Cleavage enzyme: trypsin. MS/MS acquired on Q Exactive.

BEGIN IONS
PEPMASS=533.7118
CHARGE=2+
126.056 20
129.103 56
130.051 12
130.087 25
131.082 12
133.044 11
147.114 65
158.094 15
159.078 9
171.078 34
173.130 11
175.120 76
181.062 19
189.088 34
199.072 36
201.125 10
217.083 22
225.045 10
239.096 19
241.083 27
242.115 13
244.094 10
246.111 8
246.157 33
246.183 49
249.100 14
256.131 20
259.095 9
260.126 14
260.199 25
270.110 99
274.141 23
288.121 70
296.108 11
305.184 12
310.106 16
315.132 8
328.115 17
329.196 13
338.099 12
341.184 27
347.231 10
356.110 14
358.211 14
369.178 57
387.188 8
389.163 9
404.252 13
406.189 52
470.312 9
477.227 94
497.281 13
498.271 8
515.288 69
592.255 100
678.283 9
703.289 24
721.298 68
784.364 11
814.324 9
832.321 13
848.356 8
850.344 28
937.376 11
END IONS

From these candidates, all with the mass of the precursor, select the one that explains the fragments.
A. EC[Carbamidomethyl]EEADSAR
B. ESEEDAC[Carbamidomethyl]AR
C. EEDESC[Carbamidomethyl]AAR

Answer: B
The counts of b and y ions that match are 4 for A, 9 for B and 5 for C.

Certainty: 0.99
Fragment assignments:
133.044	Imm-C(cam)
158.094	y1-NH3
175.120	y1
189.088	a2
199.072	b2-H2O
217.083	b2
241.083	internal-EE-H2O
246.157	y2
259.095	internal-EE
288.121	y5-NH3 2+
328.115	b3-H2O
389.163	y3-NH3
406.189	y3
477.227	y4
592.255	y5
703.289	y6-H2O
721.298	y6
850.344	y7
937.376	y8